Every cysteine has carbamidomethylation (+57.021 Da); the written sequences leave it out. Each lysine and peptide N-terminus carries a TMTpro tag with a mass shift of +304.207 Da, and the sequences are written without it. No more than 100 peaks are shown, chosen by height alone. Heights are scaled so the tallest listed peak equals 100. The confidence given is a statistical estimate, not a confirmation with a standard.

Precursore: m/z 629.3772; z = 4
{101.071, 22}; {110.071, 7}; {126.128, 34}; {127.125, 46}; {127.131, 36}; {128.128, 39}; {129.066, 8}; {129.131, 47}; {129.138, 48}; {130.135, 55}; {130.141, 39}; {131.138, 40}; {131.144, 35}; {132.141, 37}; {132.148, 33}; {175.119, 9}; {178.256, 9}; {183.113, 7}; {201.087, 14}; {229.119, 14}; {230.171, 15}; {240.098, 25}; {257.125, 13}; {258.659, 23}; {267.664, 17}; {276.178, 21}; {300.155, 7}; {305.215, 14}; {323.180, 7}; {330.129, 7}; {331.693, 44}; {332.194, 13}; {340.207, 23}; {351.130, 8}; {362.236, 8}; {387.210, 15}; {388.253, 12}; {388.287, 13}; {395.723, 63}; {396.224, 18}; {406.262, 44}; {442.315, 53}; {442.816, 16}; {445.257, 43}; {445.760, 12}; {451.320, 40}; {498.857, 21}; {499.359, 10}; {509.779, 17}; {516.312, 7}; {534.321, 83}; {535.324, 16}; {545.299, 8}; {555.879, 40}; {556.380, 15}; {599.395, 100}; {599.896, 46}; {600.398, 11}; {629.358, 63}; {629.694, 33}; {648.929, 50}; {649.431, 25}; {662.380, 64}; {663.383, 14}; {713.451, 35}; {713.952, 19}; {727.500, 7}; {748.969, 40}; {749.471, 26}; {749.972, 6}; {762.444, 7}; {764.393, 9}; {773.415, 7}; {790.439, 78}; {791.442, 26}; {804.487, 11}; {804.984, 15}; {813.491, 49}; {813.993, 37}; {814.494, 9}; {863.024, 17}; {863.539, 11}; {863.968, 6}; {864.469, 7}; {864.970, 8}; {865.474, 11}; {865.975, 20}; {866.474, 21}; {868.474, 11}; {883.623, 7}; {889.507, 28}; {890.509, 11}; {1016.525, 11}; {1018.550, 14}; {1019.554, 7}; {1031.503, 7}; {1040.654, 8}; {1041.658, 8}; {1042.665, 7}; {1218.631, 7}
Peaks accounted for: imm Q 101.07 | reporter 126.13 | reporter 127.13 | reporter 127.13 | reporter 128.13 | reporter 129.13 | reporter 129.14 | reporter 130.14 | reporter 130.14 | reporter 131.14 | reporter 131.14 | reporter 132.14 | reporter 132.15 | int. EA 201.09 | int. VE 229.12 | int. QQ 257.13 | int. VEA 300.16 | whole tag 305.22 | int. EAE 330.13 | b1+ 406.26 | y2++ 442.32 | y2++ iso1 442.82 | y1+ 451.32 | y3++ 498.86 | y3++ iso1 499.36 | b2-H2O+ 516.31 | b2+ 534.32 | b2+ iso1 535.32 | y4++ 555.88 | y4++ iso1 556.38 | y5++ 599.40 | y5++ iso1 599.90 | y5++ iso2 600.40 | y6++ 648.93 | y6++ iso1 649.43 | b3+ 662.38 | b3+ iso1 663.38 | y7++ 713.45 | y7++ iso1 713.95 | y8++ 748.97 | y8++ iso1 749.47 | y8++ iso2 749.97 | a4+ 762.44 | b4-NH3+ 773.42 | b4+ 790.44 | b4+ iso1 791.44 | y9-H2O++ 804.49 | y9-NH3++ 804.98 | y9++ 813.49 | y9++ iso1 813.99 | y9++ iso2 814.49 | y10++ 863.02 | y2+ 883.62 | b5+ 889.51 | b5+ iso1 890.51 | b6+ 1018.55 | b6+ iso1 1019.55 | b8+ 1218.63
Rank 1: TQQQVEAEVSNIKK
How sure: high
Modifications: only the fixed ones | Formula: C91[13C]21H191N23[15N]6O34 | Calculated mass: 2513.4635 Da | Precursor mass error: +6.4 ppm | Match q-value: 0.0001 | Taxon: Mus musculus | Precursor neutral mass: 2513.480 Da | Order taken from the database: none

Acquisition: The sample was obtained from Mus musculus. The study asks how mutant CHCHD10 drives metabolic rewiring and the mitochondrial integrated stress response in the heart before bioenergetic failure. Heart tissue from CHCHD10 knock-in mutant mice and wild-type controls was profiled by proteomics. Sample conditions: material: heart. Protein digestion was performed with trypsin. Instrument and fragmentation method: Orbitrap Fusion Lumos, HCD.